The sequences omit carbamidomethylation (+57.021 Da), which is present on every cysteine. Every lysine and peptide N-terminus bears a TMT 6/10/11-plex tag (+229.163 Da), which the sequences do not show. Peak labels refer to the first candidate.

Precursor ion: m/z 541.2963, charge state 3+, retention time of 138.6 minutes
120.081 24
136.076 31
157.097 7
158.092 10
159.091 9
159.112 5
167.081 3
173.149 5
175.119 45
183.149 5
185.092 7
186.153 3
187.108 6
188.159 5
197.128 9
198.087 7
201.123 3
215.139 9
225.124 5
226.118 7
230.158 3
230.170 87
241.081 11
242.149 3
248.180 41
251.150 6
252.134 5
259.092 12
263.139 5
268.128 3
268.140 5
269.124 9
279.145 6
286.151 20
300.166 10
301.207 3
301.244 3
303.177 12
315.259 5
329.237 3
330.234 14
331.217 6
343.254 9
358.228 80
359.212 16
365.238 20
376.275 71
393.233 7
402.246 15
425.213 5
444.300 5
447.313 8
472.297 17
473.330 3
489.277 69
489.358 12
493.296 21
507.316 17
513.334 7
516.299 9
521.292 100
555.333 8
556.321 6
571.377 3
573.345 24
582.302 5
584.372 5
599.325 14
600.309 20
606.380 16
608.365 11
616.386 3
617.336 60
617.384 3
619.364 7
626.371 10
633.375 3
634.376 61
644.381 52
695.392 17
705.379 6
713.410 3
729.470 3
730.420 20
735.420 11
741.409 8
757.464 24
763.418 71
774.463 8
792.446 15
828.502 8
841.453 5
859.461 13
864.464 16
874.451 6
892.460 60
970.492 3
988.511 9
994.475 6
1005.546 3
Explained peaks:
136.076: imm. Y
158.092: y1-NH3
159.112: internal SV-CO
175.119: y1
187.108: internal SV
230.170: tag ion
241.081: internal EE-H2O
242.149: internal LQ
259.092: internal EE
286.151: y2-NH3
300.166: y5-H2O++
303.177: y2
330.234: a1
358.228: b1
402.246: y3
489.277: y4
493.296: a2
521.292: b2
599.325: y5-H2O
600.309: y5-NH3
606.380: a3
617.336: y5
634.376: b3
730.420: y6
735.420: a4
763.418: b4
841.453: y7-H2O
859.461: y7
864.464: a5
874.451: b5-H2O
892.460: b5
970.492: y8-H2O
988.511: y8
1005.546: b6
Ranking:
* QYLEELQSVQR - 99%
Modifications: only the fixed ones
Calculated mass: 1620.8674 Da
Precursor error: -0.2 ppm
Explained intensity: 59%
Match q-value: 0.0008
Protein match: Myosin phosphatase Rho-interacting protein (MPRIP, Q6WCQ1)
Protein positions: 808-818
Order not shown by the fragments: none

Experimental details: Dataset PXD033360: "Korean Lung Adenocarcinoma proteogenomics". The sample comes from Homo sapiens. Conditions of this sample: material: lung tissue; clinical group: never-smoker lung adenocarcinoma without EGFR or ALK alteration; extract: tryptic peptides, high-pH reversed-phase fraction, global proteome; fraction: 10. Protein digestion was performed with trypsin. Spectra from Q Exactive, fragmentation method HCD.